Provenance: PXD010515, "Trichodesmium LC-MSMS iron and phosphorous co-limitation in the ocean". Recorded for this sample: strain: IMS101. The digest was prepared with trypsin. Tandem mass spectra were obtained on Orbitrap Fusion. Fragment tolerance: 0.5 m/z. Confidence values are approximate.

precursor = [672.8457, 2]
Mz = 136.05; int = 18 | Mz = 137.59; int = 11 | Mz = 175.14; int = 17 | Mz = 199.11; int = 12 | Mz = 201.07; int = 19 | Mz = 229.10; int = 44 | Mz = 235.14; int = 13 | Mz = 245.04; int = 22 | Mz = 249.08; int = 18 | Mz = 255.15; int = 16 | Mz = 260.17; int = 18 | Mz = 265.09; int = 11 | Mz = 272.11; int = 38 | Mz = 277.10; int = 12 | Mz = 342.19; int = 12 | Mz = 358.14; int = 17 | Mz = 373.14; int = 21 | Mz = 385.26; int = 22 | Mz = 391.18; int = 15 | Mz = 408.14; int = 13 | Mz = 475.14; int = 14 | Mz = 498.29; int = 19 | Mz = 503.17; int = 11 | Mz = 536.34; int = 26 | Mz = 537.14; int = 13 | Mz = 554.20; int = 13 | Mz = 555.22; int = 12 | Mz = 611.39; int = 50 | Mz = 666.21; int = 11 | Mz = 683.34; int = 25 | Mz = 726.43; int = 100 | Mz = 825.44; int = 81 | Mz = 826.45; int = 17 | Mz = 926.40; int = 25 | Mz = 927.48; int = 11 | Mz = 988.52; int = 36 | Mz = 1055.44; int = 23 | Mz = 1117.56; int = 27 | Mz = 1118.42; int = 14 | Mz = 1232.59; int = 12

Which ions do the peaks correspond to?
| m/z | ion |
|---|---|
| 260.17 | y2 |
| 373.14 | y3 |
| 536.34 | y4 |
| 683.34 | y5 |
| 342.19 | y5++ |
| 926.40 | y7 |
| 1055.44 | y8 |
| 666.21 | y5-NH3 |
| 272.11 | b3-H2O |
| 391.18 | a4 |
| 136.05 | immonium Y |
| 927.48 | y7 13C |

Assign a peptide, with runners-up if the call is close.
1. AAFENEFYLLK, probability 0.99